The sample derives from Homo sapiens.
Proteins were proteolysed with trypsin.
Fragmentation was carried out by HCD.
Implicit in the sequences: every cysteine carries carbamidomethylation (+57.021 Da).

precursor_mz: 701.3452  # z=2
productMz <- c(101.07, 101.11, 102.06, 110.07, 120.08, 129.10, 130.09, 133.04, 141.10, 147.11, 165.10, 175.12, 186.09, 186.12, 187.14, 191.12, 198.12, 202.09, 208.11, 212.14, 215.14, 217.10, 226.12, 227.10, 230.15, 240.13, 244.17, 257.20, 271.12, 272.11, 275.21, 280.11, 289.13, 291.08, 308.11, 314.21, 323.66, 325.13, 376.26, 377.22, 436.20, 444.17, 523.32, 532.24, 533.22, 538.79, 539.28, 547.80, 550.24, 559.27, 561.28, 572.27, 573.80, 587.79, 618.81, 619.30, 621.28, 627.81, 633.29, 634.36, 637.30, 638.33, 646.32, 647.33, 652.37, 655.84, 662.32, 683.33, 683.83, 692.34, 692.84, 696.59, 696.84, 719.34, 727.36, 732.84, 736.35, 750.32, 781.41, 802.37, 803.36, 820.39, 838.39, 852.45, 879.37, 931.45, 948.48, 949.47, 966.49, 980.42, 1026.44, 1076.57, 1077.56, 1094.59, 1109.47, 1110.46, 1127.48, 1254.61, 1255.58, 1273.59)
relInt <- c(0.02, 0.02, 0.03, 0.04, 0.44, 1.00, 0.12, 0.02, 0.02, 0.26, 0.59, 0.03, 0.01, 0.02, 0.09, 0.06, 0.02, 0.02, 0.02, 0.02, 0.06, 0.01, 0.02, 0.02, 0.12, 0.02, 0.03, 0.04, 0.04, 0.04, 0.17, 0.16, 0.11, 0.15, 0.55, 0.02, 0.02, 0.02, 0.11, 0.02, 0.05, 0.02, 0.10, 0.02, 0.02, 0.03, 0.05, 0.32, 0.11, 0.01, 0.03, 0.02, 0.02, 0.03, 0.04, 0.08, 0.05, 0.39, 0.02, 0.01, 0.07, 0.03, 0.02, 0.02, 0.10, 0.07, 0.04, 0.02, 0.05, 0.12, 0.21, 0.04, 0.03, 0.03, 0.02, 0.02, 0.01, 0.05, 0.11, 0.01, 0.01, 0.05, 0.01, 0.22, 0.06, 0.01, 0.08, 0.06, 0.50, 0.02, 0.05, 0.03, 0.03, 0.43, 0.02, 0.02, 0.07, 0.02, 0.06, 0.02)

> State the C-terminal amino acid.
That is lysine (K).

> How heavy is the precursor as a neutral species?
The m/z less the proton mass (1.00728), all multiplied by 2, is 1400.676 Da.

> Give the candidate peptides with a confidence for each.
FCKNAEEFTKK (0.99)

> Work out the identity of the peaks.
129.10 (y1-H2O+); 308.11 (b2+); 966.49 (y8+); 120.08 (imm F); 1094.59 (y9+); 627.81 (y10++); 547.80 (y9++); 147.11 (y1+); 852.45 (y7+); 692.84 (precursor-NH3++); 275.21 (y2+); 280.11 (a2+); 692.34 (precursor-H2O++); 130.09 (y1-NH3+); 230.15 (internal TK); 289.13 (internal CK); 376.26 (y3+); 781.41 (y6+); 550.24 (b4+); 652.37 (y5+); 523.32 (y4+); 948.48 (y8-H2O+); 1127.48 (b9+); 1255.58 (b10+); 879.37 (b7+); 949.47 (y8-NH3+); 621.28 (b5+); 539.28 (y9-NH3++); 750.32 (b6+); 436.20 (b3+); 1026.44 (b8+); 618.81 (y10-H2O++); 257.20 (y2-H2O+); 1077.56 (y9-NH3+); 1076.57 (y9-H2O+); 102.06 (imm E); 538.79 (y9-H2O++); 212.14 (internal TK-H2O); 1110.46 (b9-NH3+); 1109.47 (b9-H2O+); 133.04 (imm C(cam)); 377.22 (internal FTK); 444.17 (internal NAEE); 532.24 (b4-H2O+); 101.11 (imm K); 1254.61 (y10+); 533.22 (b4-NH3+); 634.36 (y5-H2O+); 186.09 (internal NA)

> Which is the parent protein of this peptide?
Ubiquitin-conjugating enzyme E2 L3 (UBE2L3, P68036), residues 136 to 146; the same sequence is also encoded elsewhere (other genes: 1).